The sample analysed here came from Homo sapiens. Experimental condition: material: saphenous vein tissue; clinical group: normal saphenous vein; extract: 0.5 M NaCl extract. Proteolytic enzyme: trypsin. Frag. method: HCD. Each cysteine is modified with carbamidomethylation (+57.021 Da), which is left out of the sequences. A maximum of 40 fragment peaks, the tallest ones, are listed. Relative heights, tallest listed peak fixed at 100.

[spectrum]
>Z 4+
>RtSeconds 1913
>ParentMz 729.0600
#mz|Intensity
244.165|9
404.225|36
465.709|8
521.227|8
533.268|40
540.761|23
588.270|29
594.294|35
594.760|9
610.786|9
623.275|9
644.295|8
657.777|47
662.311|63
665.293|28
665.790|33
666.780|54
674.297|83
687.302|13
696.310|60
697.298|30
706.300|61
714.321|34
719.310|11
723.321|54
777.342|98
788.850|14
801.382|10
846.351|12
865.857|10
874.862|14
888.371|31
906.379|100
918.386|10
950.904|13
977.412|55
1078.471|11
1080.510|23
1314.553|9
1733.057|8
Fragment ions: {"906.38": "y(7)+", "777.34": "y(6)+", "662.31": "y(5)+", "977.41": "y(8)+", "723.32": "b(12)++", "666.78": "b(11)++", "657.78": "b(11)-H2O++", "533.27": "y(4)+", "404.23": "y(3)+", "714.32": "b(12)-H2O++", "888.37": "y(7)-H2O+", "788.85": "b(13)++", "874.86": "b(15)++", "846.35": "b(14)++", "1078.47": "y(9)+", "865.86": "b(15)-H2O++", "918.39": "b(16)++", "801.38": "b(6)+", "594.76": "b(9)++", "1314.55": "b(11)-H2O+", "623.28": "b(10)++", "644.30": "y(5)-H2O+", "521.23": "b(8)-H2O++", "465.71": "b(7)++"}
Best candidate: KREEEEEEEGSIMN(deam)GSTAEDEEQTR - almost certain, 99%
Mods: deamidation on N14; Chemical formula: C113H181N33O55S; Calculated monoisotopic mass: 2912.2101 Da; Error: +0.3 ppm; Cleavages seen: 16 of 24; Protein: Nexilin (NEXN, Q0ZGT2); Location: 554-578; Taxon: Homo sapiens